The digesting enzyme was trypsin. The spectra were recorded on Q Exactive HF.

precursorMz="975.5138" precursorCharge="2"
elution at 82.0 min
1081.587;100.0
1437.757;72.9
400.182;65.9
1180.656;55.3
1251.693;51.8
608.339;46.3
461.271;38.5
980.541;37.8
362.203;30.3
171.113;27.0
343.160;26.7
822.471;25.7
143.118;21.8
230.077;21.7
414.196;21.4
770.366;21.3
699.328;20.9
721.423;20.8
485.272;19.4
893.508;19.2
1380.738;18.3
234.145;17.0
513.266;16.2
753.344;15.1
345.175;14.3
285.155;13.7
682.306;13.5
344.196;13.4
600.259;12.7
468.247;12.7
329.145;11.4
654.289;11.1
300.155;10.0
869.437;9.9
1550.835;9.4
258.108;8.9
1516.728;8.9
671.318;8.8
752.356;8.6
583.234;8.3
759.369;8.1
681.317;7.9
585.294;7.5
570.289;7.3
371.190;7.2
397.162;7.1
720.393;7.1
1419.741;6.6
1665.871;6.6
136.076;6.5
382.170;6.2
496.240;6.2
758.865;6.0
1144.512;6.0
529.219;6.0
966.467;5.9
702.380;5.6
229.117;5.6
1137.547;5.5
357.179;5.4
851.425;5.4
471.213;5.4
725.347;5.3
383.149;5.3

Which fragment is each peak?
234.15: y2 +SK | 362.20: y3 +Q | 461.27: y4 +V | 608.34: y5 +F | 721.42: y6 +L | 822.47: y7 +T | 893.51: y8 +A | 980.54: y9 +S | 1081.59: y10 +T | 1180.66: y11 +V | 1251.69: y12 +A | 1380.74: y13 +E | 1437.76: y14 +G | 1550.84: y15 +L | 1665.87: y16 +D | 171.11: b2 +AV | 285.16: b3 +N | 400.18: b4 +D | 513.27: b5 +L | 570.29: b6 +G | 699.33: b7 +E | 770.37: b8 +A | 869.44: b9 +V | 344.20: y3-18 | 345.18: y3-17 | 1419.74: y14-18 | 382.17: b4-18 | 496.24: b5-17 | 681.32: b7-18 | 682.31: b7-17 | 752.36: b8-18 | 753.34: b8-17 | 851.43: b9-18 | 143.12: a2 | 485.27: a5 | 229.12: internal DL | 230.08: internal ND | 258.11: internal GEA | 300.16: internal LGE | 329.15: internal VND | 343.16: internal NDL | 357.18: internal GEAV | 371.19: internal LGEA

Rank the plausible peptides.
AVNDLGEAVTSATLFVQSK [0.99]

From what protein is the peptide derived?
Titin (A0A7M7QQV0), residues 1757 to 1775 (other genes whose proteins hold it: 7).